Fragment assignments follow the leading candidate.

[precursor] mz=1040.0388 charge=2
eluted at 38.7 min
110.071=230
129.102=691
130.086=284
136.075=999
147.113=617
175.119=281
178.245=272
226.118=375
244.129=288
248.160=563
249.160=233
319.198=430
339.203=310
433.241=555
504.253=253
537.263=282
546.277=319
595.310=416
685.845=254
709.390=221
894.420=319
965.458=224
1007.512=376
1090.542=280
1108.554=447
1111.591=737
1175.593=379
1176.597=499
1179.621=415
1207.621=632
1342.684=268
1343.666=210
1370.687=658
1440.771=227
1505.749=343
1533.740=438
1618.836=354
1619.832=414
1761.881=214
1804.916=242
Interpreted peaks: y1 +K at 147.113 | y2 +T at 248.160 | y3 +A at 319.198 | y4 +N at 433.241 | y6 +YI at 709.390 | b7 at 894.420 | b8 +I at 1007.512 | b8(2+) at 504.253 | b9 +T at 1108.554 | b10 +V at 1207.621 | b11 +Y at 1370.687 | b11(2+) at 685.845 | b12 +Y at 1533.740 | y1-H2O at 129.102 | y1-NH3 at 130.086 | b9-H2O at 1090.542 | b10-H2O(2+) at 595.310 | a10 at 1179.621 | a11 at 1342.684 | a12 at 1505.749 | immonium Y at 136.075
ID: RYFAQNNITVYYINATK
Match confidence: very high
Explained intensity: 61%; Bonds covered: 10 of 16; Residues whose order the peaks leave open: R1-N7

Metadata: The sample was sourced from Prevotella intermedia ATCC 25611 = DSM 20706. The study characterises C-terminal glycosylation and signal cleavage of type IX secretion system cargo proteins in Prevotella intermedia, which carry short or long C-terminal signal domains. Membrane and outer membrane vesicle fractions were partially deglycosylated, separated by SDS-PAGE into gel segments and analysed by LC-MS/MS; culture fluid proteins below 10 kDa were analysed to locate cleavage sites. Sample conditions: strain: ATCC 25611; medium: brain-heart infusion and tryptic soy broth with hemin, vitamin K and cysteine; time: 24 h growth. Protease: trypsin. MS/MS acquired on Orbitrap Fusion Lumos.